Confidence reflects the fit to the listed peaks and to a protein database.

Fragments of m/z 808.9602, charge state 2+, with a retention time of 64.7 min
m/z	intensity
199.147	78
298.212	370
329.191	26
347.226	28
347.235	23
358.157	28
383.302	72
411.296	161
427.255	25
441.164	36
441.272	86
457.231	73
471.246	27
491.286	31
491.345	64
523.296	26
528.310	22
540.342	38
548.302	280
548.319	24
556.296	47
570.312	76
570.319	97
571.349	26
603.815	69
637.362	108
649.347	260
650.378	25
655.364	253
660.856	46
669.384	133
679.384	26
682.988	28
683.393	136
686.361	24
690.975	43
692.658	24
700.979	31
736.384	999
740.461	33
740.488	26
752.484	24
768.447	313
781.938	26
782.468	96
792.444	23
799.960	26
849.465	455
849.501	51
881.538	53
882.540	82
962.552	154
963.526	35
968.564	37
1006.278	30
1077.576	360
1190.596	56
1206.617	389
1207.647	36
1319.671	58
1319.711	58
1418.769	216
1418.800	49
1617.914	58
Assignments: b2 199.15, b3 298.21, y3 347.23, a4 383.30, b4 411.30, internal VVIE 441.27, internal VIED 457.23, internal IEDL 471.25, y5 491.29, b5 540.34, y6 548.30, y12^2 603.82, b6-H2O 637.36, y7 649.35, b6 655.36, y8 736.38, b7 768.45, precursor-H2O^2 799.96, y9 849.47, b8 881.54, y10 962.55, b9 968.56, y11 1077.58, y12 1206.62, y13 1319.71, y14 1418.77
Match: VVVIEDLISTGGSSLK 99%
Mass error: +1.6 ppm; Intensity explained: 74%; Backbone bonds with an ion: 11 of 15; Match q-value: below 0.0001; Measured neutral mass: 1615.906 Da; Stretches of unproven order: G12-S13, S14-K16

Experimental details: Cleaved with trypsin. The experiment used timsTOF Pro as its mass spectrometer.